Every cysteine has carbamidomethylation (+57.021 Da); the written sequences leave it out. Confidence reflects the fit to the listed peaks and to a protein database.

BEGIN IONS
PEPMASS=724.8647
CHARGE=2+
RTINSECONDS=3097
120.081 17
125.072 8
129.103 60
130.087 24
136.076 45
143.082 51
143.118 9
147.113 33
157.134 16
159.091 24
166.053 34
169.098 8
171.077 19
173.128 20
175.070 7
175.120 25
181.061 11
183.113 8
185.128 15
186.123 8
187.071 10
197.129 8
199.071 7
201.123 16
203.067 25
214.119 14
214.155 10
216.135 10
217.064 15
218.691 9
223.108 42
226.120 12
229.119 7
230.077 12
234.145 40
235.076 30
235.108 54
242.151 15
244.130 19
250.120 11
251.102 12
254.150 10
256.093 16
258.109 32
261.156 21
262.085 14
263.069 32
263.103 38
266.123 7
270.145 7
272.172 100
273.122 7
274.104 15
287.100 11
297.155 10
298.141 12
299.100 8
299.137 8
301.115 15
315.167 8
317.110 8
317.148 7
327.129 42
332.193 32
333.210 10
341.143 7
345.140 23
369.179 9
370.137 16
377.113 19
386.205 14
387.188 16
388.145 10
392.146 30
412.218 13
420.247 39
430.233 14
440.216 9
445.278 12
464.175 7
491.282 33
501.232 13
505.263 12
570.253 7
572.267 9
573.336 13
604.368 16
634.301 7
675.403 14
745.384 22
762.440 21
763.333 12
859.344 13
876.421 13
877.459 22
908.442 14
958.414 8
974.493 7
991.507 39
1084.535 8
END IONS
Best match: AADSINDSALASVSK
Match probability: 0.99
Modifications: none
Formula: C59H101N17O25
Cleavages seen: 13 of 14
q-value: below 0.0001
Species: Proteus mirabilis
Residues the ladder does not order: none
Ion assignments: 125.072 b2-H2O, 129.103 y1-H2O, 130.087 y1-NH3, 143.082 b2, 147.113 y1, 216.135 y2-H2O, 234.145 y2, 256.093 internal ADS-H2O, 258.109 b3, 274.104 internal ADS, 297.155 internal SIN-H2O, 299.100 internal NDS-H2O, 315.167 internal SIN, 317.110 internal NDS, 317.148 a4, 327.129 b4-H2O, 333.210 y3, 345.140 b4, 387.188 internal ADSI, 388.145 internal NDSA, 420.247 y4, 430.233 y9-H2O^2, 440.216 b5-H2O, 491.282 y5, 572.267 b6, 604.368 y6, 675.403 y7, 762.440 y8, 877.459 y9, 991.507 y10

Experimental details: Species listed for the study: Candida albicans and Proteus mirabilis HI4320. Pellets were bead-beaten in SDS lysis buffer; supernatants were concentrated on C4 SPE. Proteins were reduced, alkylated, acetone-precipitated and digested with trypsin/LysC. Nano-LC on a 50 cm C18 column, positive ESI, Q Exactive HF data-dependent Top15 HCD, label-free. Experimental condition: strain: HI4320; medium: KBM cell culture medium; treatment: none (unconditioned medium); time: 5 h. Cleavage enzyme: trypsin. Instrument for these spectra: Q Exactive HF.